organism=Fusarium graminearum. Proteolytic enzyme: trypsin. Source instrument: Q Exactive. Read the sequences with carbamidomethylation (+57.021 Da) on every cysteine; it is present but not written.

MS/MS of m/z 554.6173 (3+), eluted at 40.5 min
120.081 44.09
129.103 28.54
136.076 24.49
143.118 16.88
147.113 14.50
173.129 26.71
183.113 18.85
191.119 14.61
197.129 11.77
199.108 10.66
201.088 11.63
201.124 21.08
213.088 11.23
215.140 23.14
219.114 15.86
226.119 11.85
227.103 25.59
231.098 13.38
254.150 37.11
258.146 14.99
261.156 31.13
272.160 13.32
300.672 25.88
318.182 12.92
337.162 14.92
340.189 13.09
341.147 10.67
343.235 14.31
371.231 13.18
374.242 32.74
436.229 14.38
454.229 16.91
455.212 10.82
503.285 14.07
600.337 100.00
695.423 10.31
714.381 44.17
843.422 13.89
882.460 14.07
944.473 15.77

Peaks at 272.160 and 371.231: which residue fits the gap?
Gap 99.071: valine (V), residue mass 99.068.

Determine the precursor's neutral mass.
(m/z − 1.00728) × 3 = 1660.830 Da.

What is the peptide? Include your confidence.
LSAVFAETENPELNK 99%

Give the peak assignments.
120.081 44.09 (imm. F)
129.103 28.54 (y1-H2O)
136.076 24.49 (n/a)
143.118 16.88 (n/a)
147.113 14.50 (y1)
173.129 26.71 (a2)
183.113 18.85 (b2-H2O)
191.119 14.61 (internal FA-CO)
197.129 11.77 (n/a)
199.108 10.66 (internal PE-CO)
201.088 11.63 (internal AE)
201.124 21.08 (b2)
213.088 11.23 (internal ET-H2O)
215.140 23.14 (n/a)
219.114 15.86 (internal FA)
226.119 11.85 (n/a)
227.103 25.59 (internal PE)
231.098 13.38 (internal ET)
254.150 37.11 (b3-H2O)
258.146 14.99 (internal SAV)
261.156 31.13 (y2)
272.160 13.32 (b3)
300.672 25.88 (y5 2+)
318.182 12.92 (internal AVF)
337.162 14.92 (n/a)
340.189 13.09 (internal PEL)
341.147 10.67 (internal ENP)
343.235 14.31 (a4)
371.231 13.18 (b4)
374.242 32.74 (y3)
436.229 14.38 (n/a)
454.229 16.91 (internal NPEL)
455.212 10.82 (n/a)
503.285 14.07 (y4)
600.337 100.00 (y5)
695.423 10.31 (n/a)
714.381 44.17 (y6)
843.422 13.89 (y7)
882.460 14.07 (n/a)
944.473 15.77 (y8)

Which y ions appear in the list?
y1, y2, y3, y4, y5, y6, y7 and y8.

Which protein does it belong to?
Uncharacterized protein (FUG_LOCUS122077, A0A4U9F712, Gibberella zeae), residues 38 to 52.

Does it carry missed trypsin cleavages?
The peptide contains none.

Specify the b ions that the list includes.
b2, b3 and b4.